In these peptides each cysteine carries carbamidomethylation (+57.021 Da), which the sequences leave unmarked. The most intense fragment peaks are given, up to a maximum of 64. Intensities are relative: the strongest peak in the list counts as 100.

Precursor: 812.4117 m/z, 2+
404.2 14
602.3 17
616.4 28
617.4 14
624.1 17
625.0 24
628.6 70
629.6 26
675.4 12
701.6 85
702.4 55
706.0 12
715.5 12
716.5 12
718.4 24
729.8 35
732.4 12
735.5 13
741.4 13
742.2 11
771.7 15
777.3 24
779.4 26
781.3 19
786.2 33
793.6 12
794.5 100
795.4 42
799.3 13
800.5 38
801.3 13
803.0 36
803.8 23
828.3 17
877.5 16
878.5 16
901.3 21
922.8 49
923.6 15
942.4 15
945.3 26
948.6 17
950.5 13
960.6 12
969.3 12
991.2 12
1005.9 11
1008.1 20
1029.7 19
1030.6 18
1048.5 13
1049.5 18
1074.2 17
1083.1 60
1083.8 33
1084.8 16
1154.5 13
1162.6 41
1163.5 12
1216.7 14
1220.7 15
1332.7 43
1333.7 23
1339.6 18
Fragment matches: 404.2: y3, 616.4: y5, 617.4: y5 13C, 877.5: b8-H2O, 1162.6: y10, 1163.5: y10 13C, 1220.7: b11, 1332.7: y12, 1333.7: y12 13C
Ranking:
  YQGLGNDFLLVDNR - fairly high
PTMs: none; Elemental formula: C72H110N20O23; Monoisotopic mass: 1622.8053 Da; Share of listed intensity explained: 13%; Taxon: Ceratopteris richardii; Precursor neutral mass: 1622.809 Da; Stretches of unproven order: Y1-Q2, G3-L4, G5-L9, L10-V11, D12-R14

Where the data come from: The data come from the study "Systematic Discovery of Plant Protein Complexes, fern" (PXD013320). The specimen is from Ceratopteris richardii. Experimental condition: run type: fraction series; material: frond extract; extract: native extract, size exclusion chromatography. Digested with trypsin. Recorded on Orbitrap Fusion. Low-resolution MS/MS; allow 0.5 m/z on fragment masses.